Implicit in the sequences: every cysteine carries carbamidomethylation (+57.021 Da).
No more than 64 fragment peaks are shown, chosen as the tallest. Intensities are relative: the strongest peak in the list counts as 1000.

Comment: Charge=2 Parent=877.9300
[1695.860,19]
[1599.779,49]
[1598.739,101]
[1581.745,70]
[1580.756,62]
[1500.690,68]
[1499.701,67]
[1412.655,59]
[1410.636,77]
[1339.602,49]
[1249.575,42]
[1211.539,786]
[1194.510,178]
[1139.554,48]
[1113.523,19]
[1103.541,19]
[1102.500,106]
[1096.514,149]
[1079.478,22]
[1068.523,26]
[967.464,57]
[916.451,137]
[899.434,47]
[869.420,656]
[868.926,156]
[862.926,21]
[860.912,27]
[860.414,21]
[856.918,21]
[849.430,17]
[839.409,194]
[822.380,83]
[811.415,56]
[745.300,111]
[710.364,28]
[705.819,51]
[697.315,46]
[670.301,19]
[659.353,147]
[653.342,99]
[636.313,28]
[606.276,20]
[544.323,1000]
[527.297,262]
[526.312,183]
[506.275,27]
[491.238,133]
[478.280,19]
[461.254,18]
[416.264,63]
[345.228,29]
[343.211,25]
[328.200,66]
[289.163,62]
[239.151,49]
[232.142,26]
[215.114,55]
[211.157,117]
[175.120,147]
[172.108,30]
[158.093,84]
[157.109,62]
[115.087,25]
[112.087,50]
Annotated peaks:
* 175.120 = y1+ +R
* 232.142 = y2+ +G
* 345.228 = y3+ +L
* 416.264 = y4+ +A
* 544.323 = y5+ +Q
* 659.353 = y6+ +D
* 916.451 = y8+ +QE
* 1249.575 = y11+ +FGE
* 1412.655 = y12+ +Y
* 1499.701 = y13+ +S
* 1598.739 = y14+ +V
* 343.211 = b3+ +RVS
* 506.275 = b4+ +Y
* 653.342 = b5+ +F
* 710.364 = b6+ +G
* 839.409 = b7+ +E
* 967.464 = b8+ +Q
* 1096.514 = b9+ +E
* 1211.539 = b10+ +D
* 606.276 = b10++
* 1339.602 = b11+ +Q
* 670.301 = b11++
* 1410.636 = b12+ +A
* 705.819 = b12++
* 1580.756 = b14+ +LG
* 157.109 = y1-H2O+
* 158.093 = y1-NH3+
* 215.114 = y2-NH3+
* 328.200 = y3-NH3+
* 527.297 = y5-NH3+
* 899.434 = y8-NH3+
* 1581.745 = y14-NH3+
* 239.151 = b2-NH3+
* 636.313 = b5-NH3+
* 822.380 = b7-NH3+
* 1079.478 = b9-NH3+
* 1194.510 = b10-NH3+
* 697.315 = b12-NH3++
* 478.280 = a4+
* 811.415 = a7+
* 1068.523 = a9+
* 868.926 = prec-H2O++
* 869.420 = prec-NH3++
* 112.087 = imm R-NH3
ID: RVSYFGEQEDQALGR
Reliability: 99%
Elemental formula: C75H115N23O26
Explained intensity: 83%
Protein match: Protein-arginine deiminase type-1 (PADI1, Q9ULC6)
Species: Homo sapiens

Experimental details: This sample is of Homo sapiens origin. Fragmented by HCD.